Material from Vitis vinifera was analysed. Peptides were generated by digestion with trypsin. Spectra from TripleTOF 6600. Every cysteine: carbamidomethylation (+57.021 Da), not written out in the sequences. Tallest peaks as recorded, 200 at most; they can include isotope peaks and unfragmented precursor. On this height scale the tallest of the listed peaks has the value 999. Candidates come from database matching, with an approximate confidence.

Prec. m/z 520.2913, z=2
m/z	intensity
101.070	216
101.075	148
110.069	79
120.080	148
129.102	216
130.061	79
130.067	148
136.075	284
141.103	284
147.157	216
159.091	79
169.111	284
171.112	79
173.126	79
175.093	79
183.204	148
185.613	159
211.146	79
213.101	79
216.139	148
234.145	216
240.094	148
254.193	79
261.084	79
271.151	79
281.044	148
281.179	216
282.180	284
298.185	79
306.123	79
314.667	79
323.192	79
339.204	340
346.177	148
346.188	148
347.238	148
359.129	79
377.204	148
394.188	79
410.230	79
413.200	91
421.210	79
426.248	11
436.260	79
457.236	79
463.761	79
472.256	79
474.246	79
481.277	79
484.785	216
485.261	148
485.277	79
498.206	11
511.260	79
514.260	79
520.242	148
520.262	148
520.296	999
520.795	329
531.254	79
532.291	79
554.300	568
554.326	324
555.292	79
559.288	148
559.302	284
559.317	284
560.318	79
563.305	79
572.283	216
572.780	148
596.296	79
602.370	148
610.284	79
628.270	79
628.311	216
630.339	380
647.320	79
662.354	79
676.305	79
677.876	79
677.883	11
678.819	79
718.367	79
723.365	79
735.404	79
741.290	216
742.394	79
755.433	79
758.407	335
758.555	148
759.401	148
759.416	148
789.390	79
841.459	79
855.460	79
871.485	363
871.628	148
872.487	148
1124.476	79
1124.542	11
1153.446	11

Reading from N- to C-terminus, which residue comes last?
K = lysine.

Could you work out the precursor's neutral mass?
The neutral mass is 1038.568 Da, from (m/z − 1.00728) × 2.

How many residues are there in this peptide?
It contains 10 residues.

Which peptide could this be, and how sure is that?
APIQAPDISK
Match probability: 99%

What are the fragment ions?
m/z 101.070: imm Q
m/z 129.102: y1-18
m/z 141.103: a2
m/z 216.139: y2-18
m/z 234.145: y2
m/z 254.193: a3
m/z 271.151: y5-18^2+
m/z 282.180: b3
m/z 339.204: int. PIQ
m/z 347.238: y3
m/z 410.230: b4
m/z 413.200: int. PDIS
m/z 436.260: y8^2+
m/z 481.277: b5
m/z 484.785: y9^2+
m/z 520.296: prec^2+
m/z 520.795: prec^2+ iso1
m/z 559.302: y5
m/z 630.339: y6
m/z 676.305: b7-17
m/z 758.407: y7
m/z 759.401: y7 iso1
m/z 759.416: y7 iso1
m/z 789.390: b8-17
m/z 871.485: y8
m/z 872.487: y8 iso1

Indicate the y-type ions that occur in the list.
y2, y3, y5, y6, y7, y8 and y9.

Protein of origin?
Polyphenol oxidase, chloroplastic (P43311), residues 104 to 113 (other genes whose proteins hold it: 6).